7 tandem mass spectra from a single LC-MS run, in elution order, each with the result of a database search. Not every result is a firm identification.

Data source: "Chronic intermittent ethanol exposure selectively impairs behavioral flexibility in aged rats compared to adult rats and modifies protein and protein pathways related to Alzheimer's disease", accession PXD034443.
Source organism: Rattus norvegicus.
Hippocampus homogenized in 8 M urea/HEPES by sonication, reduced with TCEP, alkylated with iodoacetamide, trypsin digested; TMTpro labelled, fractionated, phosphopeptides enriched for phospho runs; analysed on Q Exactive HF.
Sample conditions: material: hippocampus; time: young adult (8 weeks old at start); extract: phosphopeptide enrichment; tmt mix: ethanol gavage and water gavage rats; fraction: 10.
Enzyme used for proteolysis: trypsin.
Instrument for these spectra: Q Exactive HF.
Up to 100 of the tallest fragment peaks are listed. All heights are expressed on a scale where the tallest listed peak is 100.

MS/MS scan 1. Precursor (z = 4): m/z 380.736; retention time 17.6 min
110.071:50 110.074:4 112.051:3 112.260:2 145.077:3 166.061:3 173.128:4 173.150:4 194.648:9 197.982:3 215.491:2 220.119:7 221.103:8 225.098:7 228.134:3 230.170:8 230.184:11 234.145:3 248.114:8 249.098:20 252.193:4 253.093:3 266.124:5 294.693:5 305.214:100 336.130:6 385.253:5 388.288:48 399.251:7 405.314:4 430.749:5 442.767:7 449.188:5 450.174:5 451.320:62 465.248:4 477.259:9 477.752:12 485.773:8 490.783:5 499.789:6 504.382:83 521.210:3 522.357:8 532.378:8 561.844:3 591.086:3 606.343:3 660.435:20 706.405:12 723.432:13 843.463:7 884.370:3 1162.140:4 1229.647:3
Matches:
- K[TMTpro]VQHSNAK[TMTpro], 0.75
- [TMTpro]-KVQHSNAK[TMTpro], 0.15
Same sequence; the site is what is uncertain.
Fragment assignments, taking the likeliest candidate: imm. H at 110.071, internal-HS at 225.098, internal-VQ at 228.134, internal-QH at 266.124, intact tag at 305.214, b4^2 at 399.251, a1 at 405.314, y5^2 at 430.749, b5^2 at 442.767, y1 at 451.320, y6-H2O^2 at 485.773, b6-H2O^2 at 490.783, b6^2 at 499.789, a2 at 504.382, y2 at 522.357, b2 at 532.378, b3 at 660.435, y4-NH3 at 706.405, y4 at 723.432, y5-NH3 at 843.463

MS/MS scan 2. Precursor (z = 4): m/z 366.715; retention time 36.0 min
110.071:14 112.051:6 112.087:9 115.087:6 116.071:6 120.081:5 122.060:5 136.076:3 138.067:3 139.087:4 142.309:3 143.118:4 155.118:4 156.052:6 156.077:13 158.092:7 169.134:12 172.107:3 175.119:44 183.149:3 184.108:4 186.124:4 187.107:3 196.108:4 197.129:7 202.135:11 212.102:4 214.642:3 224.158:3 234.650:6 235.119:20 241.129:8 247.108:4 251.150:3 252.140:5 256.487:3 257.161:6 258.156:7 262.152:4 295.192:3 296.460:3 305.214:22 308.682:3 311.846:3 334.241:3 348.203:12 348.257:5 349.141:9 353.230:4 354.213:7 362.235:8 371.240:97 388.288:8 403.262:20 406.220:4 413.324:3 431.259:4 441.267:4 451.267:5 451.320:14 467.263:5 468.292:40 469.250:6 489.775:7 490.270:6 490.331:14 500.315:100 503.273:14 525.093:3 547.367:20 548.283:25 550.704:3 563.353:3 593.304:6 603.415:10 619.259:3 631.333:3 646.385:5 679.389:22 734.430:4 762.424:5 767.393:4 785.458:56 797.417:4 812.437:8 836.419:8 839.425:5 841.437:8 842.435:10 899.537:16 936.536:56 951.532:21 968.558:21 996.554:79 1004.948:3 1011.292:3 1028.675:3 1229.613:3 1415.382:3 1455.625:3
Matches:
- [TMTpro]-GS[Dehydrated]PTRPNPPVR, 0.85
- [TMTpro]-GSPT[Dehydrated]RPNPPVR, 0.05
Same sequence; the site is what is uncertain.
Modifications: a TMTpro tag on the N-terminus and dehydration on S2; Cleavages seen: 7 of 10; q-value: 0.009; From protein: Dihydropyrimidinase-related protein 3 (Dpysl3, Q62952); Order taken from the database: T4-R5, P6-N7, P9-V10
Fragment assignments, taking the likeliest candidate: imm. R-NH3 at 112.087, y1-NH3 at 158.092, internal-PV-CO at 169.134, y1 at 175.119, internal-PN-CO at 184.108, y3^2 at 186.124, internal-PV at 197.129, internal-PN at 212.102, y4^2 at 234.650, y2-NH3 at 257.161, internal-TR at 258.156, intact tag at 305.214, a1 at 334.241, y3-H2O at 353.230, y3-NH3 at 354.213, b1 at 362.235, y3 at 371.240, a2 at 403.262, b2 at 431.259, y4-NH3 at 451.267, y4 at 468.292, internal-TRPN at 469.250, b7-H2O^2 at 489.775, b7-NH3^2 at 490.270, a3 at 500.315, y6 at 679.389, b5 at 785.458, y8 at 936.536, a7 at 968.558, b7 at 996.554

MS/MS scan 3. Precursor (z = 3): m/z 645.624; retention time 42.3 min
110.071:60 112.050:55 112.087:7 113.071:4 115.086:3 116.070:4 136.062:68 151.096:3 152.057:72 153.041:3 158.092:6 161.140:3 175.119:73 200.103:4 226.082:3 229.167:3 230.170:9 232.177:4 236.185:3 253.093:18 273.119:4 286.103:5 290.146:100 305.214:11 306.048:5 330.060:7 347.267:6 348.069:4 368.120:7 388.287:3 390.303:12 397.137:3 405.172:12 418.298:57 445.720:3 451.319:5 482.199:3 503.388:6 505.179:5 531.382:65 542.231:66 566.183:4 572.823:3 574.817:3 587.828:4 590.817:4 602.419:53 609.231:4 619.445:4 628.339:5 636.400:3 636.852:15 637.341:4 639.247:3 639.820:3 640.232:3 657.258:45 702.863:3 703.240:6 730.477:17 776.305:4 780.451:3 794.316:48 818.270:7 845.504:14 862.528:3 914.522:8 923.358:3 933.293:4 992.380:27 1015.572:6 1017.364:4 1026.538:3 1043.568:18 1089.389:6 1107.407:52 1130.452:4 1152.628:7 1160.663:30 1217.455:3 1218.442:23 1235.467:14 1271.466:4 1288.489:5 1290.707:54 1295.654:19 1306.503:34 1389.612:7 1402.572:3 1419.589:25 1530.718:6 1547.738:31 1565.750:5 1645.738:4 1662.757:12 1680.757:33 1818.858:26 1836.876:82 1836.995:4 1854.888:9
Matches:
- [TMTpro]-LLAQDS[Phospho]EHDHN[Deamidated]DR, 0.90
Modifications: a TMTpro tag on the N-terminus, phosphorylation on S6 and deamidation on N11; Cleavages seen: 12 of 12; From protein: Voltage-dependent L-type calcium channel subunit beta-3 (Cacnb3, P54287); Order taken from the database: none
Fragment assignments: imm. H at 110.071, imm. R-NH3 at 112.087, y1-NH3 at 158.092, y1 at 175.119, internal-AQ at 200.103, internal-HD at 253.093, y2-NH3 at 273.119, y2 at 290.146, intact tag at 305.214, internal-DHN[Deamidated] at 368.120, a1 at 390.303, y3 at 405.172, b1 at 418.298, a2 at 503.388, internal-HDHN[Deamidated] at 505.179, b2 at 531.382, y4 at 542.231, b8-H3PO4^2 at 590.817, b3 at 602.419, y5-H2O at 639.247, y5-NH3 at 640.232, y5 at 657.258, b4 at 730.477, y6-H2O at 776.305, y6 at 794.316, b5 at 845.504, b6-H3PO4 at 914.522, y7 at 923.358, y8-H3PO4 at 992.380, b7-H3PO4 at 1043.568, y9-H3PO4 at 1107.407, y10-H3PO4 at 1235.467, b9-H3PO4 at 1295.654, y11-H3PO4 at 1306.503, y12-H3PO4 at 1419.589, b11-H3PO4 at 1547.738, b12-H3PO4 at 1662.757

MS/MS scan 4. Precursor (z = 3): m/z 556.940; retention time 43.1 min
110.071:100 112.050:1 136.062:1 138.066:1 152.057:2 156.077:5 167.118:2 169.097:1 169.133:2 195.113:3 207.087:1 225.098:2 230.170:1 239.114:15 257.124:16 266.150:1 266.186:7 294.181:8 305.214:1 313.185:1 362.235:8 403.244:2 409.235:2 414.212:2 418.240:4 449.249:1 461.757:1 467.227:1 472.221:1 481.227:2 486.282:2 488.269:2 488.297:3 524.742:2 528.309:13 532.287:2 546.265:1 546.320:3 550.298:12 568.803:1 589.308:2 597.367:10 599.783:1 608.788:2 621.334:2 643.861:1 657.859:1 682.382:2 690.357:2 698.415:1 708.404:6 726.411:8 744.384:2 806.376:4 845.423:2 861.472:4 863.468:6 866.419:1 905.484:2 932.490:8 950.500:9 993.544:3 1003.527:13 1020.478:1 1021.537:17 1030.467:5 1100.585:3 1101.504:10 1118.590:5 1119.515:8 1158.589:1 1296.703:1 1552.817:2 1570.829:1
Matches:
- [TMTpro]-GPS[Phospho]PTHSAPPVHT, 0.90
- [TMTpro]-GPSPT[Phospho]HSAPPVHT, 0.10
Same sequence; the site is what is uncertain.
Modifications: a TMTpro tag on the N-terminus and phosphorylation on S3; Cleavages seen: 7 of 12; From protein: phosphatidylinositol-3,5-bisphosphate 3-phosphatase (Mtmr1, A0A8I5Y1D5); Specificity: one end was not made by the enzyme; Order taken from the database: P2-T5, P10-V11, H12-T13
Fragment assignments, taking the likeliest candidate: imm. H at 110.071, internal-PP-CO at 167.118, internal-AP at 169.097, internal-PP at 195.113, internal-HS-H2O at 207.087, internal-HS at 225.098, y2-H2O at 239.114, y2 at 257.124, internal-APP at 266.150, internal-PPV at 294.181, intact tag at 305.214, b1 at 362.235, y8-H2O^2 at 414.212, b6-H2O^2 at 472.221, b6^2 at 481.227, b7^2 at 524.742, b3-H3PO4 at 528.309, y5-H2O at 532.287, y5 at 550.298, b9-H2O^2 at 599.783, b9^2 at 608.788, y6 at 621.334, b11-H3PO4^2 at 657.859, y7-H2O at 690.357, b5-H3PO4 at 726.411, b5-H2O at 806.376, y8 at 845.423, b6-H3PO4 at 863.468, b7-H3PO4 at 950.500, b8-H3PO4 at 1021.537, b7-H2O at 1030.467, b8-H2O at 1101.504, b9-H3PO4 at 1118.590, b8 at 1119.515

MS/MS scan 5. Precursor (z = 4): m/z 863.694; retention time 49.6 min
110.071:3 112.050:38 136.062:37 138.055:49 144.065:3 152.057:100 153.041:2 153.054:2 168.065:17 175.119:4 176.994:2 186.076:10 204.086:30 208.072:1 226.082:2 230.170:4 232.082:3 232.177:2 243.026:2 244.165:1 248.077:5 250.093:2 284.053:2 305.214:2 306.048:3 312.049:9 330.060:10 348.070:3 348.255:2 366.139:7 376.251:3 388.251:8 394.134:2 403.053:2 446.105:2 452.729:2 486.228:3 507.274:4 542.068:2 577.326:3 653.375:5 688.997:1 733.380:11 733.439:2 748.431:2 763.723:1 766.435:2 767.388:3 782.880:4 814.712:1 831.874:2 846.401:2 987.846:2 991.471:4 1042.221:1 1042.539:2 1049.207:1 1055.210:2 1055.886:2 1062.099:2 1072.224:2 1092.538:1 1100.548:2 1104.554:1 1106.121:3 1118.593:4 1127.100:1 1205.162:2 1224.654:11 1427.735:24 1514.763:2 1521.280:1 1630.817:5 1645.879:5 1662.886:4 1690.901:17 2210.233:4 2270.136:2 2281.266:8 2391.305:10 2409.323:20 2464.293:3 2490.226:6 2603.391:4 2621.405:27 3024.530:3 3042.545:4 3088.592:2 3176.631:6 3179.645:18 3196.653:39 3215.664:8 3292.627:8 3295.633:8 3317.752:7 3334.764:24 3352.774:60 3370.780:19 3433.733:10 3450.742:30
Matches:
- [TMTpro]-ASGGS[Phospho]SPN[Deamidated]QASK[TMTpro]PTASLSSHTRPPVQGR, 0.90
Modifications: a TMTpro tag on the N-terminus, phosphorylation on S5, deamidation on N8 and a TMTpro tag on K12; Cleavages seen: 10 of 27; From protein: Synapsin-3 (Syn3, O70441); Order taken from the database: S2-G4, S5-S6, P7-N8, P13-R22, P23-G27
Fragment assignments: imm. H at 110.071, y1 at 175.119, intact tag at 305.214, a1 at 348.255, b1 at 376.251, b4 at 577.326, y6 at 653.375, b6-H3PO4 at 733.380, y17^2 at 1062.099, y20^2 at 1205.162, b27-NH3^2 at 1630.817, y16 at 1690.901, y18 at 2210.233, y19 at 2281.266, y20-H2O at 2391.305, y20 at 2409.323, y22-H2O at 2603.391, y22 at 2621.405, b27-H3PO4 at 3179.645

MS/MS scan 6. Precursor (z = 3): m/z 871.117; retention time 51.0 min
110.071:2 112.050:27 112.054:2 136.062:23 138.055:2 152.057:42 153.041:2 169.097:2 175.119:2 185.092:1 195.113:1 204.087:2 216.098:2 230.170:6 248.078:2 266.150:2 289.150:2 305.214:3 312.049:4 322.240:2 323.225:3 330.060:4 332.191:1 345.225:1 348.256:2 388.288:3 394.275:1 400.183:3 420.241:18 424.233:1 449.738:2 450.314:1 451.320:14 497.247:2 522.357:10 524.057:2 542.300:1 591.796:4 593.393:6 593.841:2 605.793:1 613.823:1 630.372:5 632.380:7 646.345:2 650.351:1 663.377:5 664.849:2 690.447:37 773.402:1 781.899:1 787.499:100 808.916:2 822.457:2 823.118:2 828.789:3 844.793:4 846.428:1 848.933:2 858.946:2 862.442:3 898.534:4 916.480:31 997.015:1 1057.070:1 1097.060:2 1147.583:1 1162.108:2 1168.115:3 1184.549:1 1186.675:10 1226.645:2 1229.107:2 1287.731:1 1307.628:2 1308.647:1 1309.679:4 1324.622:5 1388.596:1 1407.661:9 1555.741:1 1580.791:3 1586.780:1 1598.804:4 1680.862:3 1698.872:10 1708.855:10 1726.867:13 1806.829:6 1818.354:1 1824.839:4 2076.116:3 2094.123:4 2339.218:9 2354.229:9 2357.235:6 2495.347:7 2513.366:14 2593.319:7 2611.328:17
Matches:
- [TMTpro]-N[Deamidated]SRPSSPVNT[Phospho]PSSQPPAAK[TMTpro], 0.90
Modifications: a TMTpro tag on the N-terminus, deamidation on N1, phosphorylation on T10 and a TMTpro tag on K19; Cleavages seen: 10 of 18; From protein: ENAH, actin regulator (Enah, A0A8I6GMP8); Order taken from the database: S2-R3, P4-S5, S6-P7, V8-T10, P11-Q14
Fragment assignments: internal-PA at 169.097, internal-PS at 185.092, internal-PP at 195.113, internal-SQ at 216.098, internal-PPA at 266.150, intact tag at 305.214, b3^2 at 332.191, internal-PSSQ at 400.183, b1 at 420.241, b5^2 at 424.233, y1 at 451.320, y2 at 522.357, y3 at 593.393, y9^2 at 593.841, b9-H2O^2 at 613.823, b3-NH3 at 646.345, b3 at 663.377, y4 at 690.447, y12-H2O^2 at 781.899, y5 at 787.499, y6-NH3 at 898.534, b6-H2O at 916.480, y9 at 1186.675, b9-H2O at 1226.645, b10-H2O at 1407.661, y12 at 1580.791, b13-H3PO4 at 1598.804, b14-H3PO4 at 1726.867, b14-H2O at 1806.829, b14 at 1824.839, y18-H3PO4 at 2094.123, precursor at 2611.328

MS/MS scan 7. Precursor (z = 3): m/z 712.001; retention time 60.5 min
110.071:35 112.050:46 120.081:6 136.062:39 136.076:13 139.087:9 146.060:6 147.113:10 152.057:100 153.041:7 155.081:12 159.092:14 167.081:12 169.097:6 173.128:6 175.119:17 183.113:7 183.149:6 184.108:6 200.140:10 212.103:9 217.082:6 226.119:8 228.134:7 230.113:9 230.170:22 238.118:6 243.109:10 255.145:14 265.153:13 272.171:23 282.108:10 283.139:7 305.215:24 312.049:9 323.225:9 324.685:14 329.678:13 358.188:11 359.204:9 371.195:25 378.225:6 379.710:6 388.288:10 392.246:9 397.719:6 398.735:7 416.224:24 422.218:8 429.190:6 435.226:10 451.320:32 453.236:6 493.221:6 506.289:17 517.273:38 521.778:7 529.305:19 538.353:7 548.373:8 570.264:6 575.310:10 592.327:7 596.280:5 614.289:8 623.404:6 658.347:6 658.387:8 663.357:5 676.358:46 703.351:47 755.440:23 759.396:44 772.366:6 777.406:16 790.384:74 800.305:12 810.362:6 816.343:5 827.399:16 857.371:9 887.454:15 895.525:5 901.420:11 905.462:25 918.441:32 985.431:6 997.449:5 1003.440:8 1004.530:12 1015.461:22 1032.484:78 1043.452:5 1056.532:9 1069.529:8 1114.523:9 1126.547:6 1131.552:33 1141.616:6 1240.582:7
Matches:
- [TMTpro]-SNS[Phospho]TTQVNQSWTGSPR, 0.85
- [TMTpro]-SNST[Phospho]TQVNQSWTGSPR, 0.10
Same sequence; the site is what is uncertain.
Modifications: a TMTpro tag on the N-terminus and phosphorylation on S3; Cleavages seen: 12 of 15; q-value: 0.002; From protein: 5-azacytidine induced gene 1 (Predicted), isoform CRA_a (Cep131, A6HLA8); Order taken from the database: S3-Q6
Fragment assignments, taking the likeliest candidate: imm. W at 159.092, y1 at 175.119, y2-NH3 at 255.145, y2 at 272.171, intact tag at 305.215, y3 at 359.204, b1 at 392.246, y4 at 416.224, b2 at 506.289, y5 at 517.273, b3-H3PO4 at 575.310, b4-H3PO4 at 676.358, y6 at 703.351, y7-H2O at 772.366, b5-H3PO4 at 777.406, y7 at 790.384, b5-H2O at 857.371, y8-NH3 at 901.420, b6-H3PO4 at 905.462, y8 at 918.441, b6-H2O at 985.431, b6 at 1003.440, b7-H3PO4 at 1004.530, y9-NH3 at 1015.461, y9 at 1032.484, y10-NH3 at 1114.523, y10 at 1131.552